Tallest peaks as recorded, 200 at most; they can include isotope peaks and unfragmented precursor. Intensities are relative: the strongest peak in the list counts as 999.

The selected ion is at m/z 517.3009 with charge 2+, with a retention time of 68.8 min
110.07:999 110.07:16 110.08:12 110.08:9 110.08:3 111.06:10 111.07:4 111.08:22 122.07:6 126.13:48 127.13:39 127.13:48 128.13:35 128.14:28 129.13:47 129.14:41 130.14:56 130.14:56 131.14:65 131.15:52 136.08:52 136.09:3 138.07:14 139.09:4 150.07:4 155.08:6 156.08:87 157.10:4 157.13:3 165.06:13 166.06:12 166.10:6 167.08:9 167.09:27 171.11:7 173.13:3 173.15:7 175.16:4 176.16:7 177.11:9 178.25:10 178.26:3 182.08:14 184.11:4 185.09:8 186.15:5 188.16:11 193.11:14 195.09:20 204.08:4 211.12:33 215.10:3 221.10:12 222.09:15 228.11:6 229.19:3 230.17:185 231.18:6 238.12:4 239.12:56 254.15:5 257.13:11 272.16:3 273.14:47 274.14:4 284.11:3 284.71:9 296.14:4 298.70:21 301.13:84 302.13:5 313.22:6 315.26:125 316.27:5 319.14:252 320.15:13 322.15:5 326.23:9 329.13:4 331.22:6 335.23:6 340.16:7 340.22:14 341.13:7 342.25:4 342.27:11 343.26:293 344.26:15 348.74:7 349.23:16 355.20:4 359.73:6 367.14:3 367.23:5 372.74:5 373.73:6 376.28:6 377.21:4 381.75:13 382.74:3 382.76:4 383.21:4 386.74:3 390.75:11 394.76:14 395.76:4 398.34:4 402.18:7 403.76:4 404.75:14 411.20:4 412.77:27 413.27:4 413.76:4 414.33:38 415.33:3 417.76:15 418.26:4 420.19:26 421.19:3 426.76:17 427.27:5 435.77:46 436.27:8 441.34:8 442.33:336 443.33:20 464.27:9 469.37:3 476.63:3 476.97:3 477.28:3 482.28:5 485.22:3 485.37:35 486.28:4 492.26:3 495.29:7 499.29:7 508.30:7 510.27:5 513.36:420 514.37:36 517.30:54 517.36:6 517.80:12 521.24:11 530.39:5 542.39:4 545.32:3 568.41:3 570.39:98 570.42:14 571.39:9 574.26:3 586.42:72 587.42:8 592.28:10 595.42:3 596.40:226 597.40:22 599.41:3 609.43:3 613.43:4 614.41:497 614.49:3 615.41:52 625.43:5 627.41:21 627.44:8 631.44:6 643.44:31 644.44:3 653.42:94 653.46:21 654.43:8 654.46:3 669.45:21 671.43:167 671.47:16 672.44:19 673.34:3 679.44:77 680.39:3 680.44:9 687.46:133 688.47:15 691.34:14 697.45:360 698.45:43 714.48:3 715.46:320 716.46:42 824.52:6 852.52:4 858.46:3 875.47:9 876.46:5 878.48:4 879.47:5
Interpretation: (+229.16)-IVATTHY
P(correct): 0.99
Intensity explained: 78% | Backbone bonds with an ion: 6 of 6 | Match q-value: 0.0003 | From protein: Endonuclease MutS2 (mutS2, B8G0M9) | Species: Desulfitobacterium hafniense | Peptide ends: one end was not made by the enzyme | Stretches of unproven order: none
Peak annotations: imm. H = 110.07, reporter = 126.13, reporter = 127.13, reporter = 127.13, reporter = 128.13, reporter = 128.14, reporter = 129.13, reporter = 129.14, reporter = 130.14, reporter = 130.14, reporter = 131.14, reporter = 131.15, imm. Y = 136.08, internal VA = 171.11, y1 = 182.08, internal TH-CO = 211.12, internal TH-H2O = 221.10, cleaved tag = 230.17, cleaved tag isotope = 231.18, internal TH = 239.12, internal VAT-H2O = 254.15, internal VAT = 272.16, internal ATT = 274.14, y2-H2O = 301.13, y2-H2O isotope = 302.13, a1 = 315.26, a1 isotope = 316.27, y2 = 319.14, y2 isotope = 320.15, internal TTH-H2O = 322.15, internal TTH = 340.16, b1 = 343.26, b1 isotope = 344.26, y3-H2O = 402.18, internal ATTH = 411.20, a2 = 414.33, a2 isotope = 415.33, b6-H2O^2 = 417.76, b6-H2O^2 isotope = 418.26, y3 = 420.19, y3 isotope = 421.19, b6^2 = 426.76, b6^2 isotope = 427.27, b2 = 442.33, b2 isotope = 443.33, a3 = 485.37, prec-H2O^2 = 508.30, b3 = 513.36, b3 isotope = 514.37, prec^2 = 517.30, prec^2 isotope = 517.80, y4 = 521.24, y5-H2O = 574.26, a4 = 586.42, a4 isotope = 587.42, y5 = 592.28, b4-H2O = 596.40, b4-H2O isotope = 597.40, b4 = 614.41, b4 isotope = 615.41, y6-H2O = 673.34, a5 = 687.46, a5 isotope = 688.47, y6 = 691.34, b5-H2O = 697.45, b5-H2O isotope = 698.45, b5 = 715.46, b5 isotope = 716.46, a6 = 824.52, b6 = 852.52

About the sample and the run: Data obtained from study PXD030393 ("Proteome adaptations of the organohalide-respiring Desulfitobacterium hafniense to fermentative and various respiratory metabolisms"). Sampled organism(s): Desulfitobacterium hafniense DCB-2. Recorded for this sample: strain: DCB-2; material: cells; extract: OFF-Gel peptide fraction; fraction: 10. Protein digestion was performed with trypsin. Setup: Orbitrap Fusion Lumos, HCD.